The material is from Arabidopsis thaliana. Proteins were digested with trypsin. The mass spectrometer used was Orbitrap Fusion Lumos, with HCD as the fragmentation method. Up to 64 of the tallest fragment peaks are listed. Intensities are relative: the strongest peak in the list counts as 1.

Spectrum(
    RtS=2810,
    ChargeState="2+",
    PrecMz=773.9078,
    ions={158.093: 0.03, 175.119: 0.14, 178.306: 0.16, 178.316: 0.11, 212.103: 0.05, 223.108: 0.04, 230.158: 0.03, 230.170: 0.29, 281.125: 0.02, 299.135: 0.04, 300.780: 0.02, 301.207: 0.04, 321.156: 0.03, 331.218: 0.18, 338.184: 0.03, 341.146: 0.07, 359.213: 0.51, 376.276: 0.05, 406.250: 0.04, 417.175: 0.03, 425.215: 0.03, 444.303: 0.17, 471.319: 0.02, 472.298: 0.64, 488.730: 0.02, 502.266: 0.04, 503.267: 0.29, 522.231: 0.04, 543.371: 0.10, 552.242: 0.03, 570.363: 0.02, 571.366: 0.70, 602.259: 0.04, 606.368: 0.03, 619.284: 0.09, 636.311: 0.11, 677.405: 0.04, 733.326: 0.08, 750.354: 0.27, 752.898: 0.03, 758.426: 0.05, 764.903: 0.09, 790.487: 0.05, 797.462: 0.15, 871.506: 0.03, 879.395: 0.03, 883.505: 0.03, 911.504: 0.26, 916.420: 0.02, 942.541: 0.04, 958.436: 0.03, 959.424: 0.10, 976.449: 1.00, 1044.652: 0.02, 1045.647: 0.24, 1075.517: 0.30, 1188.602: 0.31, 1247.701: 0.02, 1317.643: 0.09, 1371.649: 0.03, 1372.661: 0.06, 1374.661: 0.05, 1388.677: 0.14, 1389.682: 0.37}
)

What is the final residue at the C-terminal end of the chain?
R, arginine.

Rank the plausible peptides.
{"(+229.16)-EIVPENPNSYR": 0.99}

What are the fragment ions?
y1-NH3 158.093; y1 175.119; internal NP 212.103; tag ion 230.170; internal PNS-H2O 281.125; internal PNS 299.135; y2-NH3 321.156; a1 331.218; y2 338.184; internal PEN 341.146; b1 359.213; y3 425.215; a2 444.303; b2 472.298; y8^2 488.730; y4-NH3 522.231; a3 543.371; internal PENPN 552.242; b3 571.366; y5-NH3 619.284; y5 636.311; y6-NH3 733.326; y6 750.354; precursor-H2O^2 764.903; b5 797.462; y7 879.395; a6 883.505; b6 911.504; y8-H2O 958.436; y8-NH3 959.424; y8 976.449; y9 1075.517; y10 1188.602

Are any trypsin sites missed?
There are none.